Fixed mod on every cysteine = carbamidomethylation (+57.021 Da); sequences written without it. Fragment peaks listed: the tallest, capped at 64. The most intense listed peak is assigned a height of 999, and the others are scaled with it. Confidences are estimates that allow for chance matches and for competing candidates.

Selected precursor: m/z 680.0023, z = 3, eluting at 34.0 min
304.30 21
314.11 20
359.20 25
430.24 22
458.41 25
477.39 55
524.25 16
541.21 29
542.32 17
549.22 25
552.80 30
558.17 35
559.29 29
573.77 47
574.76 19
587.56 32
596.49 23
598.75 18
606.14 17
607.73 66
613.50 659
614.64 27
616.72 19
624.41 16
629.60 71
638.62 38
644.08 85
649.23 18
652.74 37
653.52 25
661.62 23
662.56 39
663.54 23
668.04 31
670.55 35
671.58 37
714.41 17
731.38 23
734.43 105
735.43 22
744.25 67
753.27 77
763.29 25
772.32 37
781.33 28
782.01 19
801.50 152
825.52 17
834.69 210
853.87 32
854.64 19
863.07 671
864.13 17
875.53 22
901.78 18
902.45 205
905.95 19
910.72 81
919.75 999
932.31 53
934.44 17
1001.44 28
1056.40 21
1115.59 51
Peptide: SIIGYQTHGM[Oxidation]SIGSLGSDAK (near certain, 99%)
Chemical formula: C86H140N24O31S; Theoretical neutral mass: 2036.9837 Da; Precursor neutral mass: 2036.985 Da; Residues the ladder does not order: S1-I2, H8-S11, G13-L15, G16-K20
Interpreted peaks:
- 477.39: y(5)
- 596.49: b(11)^2
- 613.50: y(18)^3
- 638.62: y(13)^2
- 644.08: b(12)-H2O^2
- 662.56: b(6)
- 734.43: y(8)
- 735.43: y(8) iso1
- 753.27: y(15)^2
- 834.69: y(16)^2
- 863.07: y(17)^2
- 910.72: y(18)-H2O^2 or b(18)^2
- 919.75: y(18)^2

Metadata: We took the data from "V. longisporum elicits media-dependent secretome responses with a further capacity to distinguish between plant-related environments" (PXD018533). The sample was prepared from Verticillium longisporum. The sample: strain: Vl43; material: culture supernatant (exoproteome); medium: simulated xylem medium; time: 4 days in test medium after 4 days pre-culture. Peptides were produced with trypsin as the protease. Instrument used: LTQ Orbitrap Velos. Fragmentation used: CID. The fragment scans are low resolution (about ±0.5 m/z).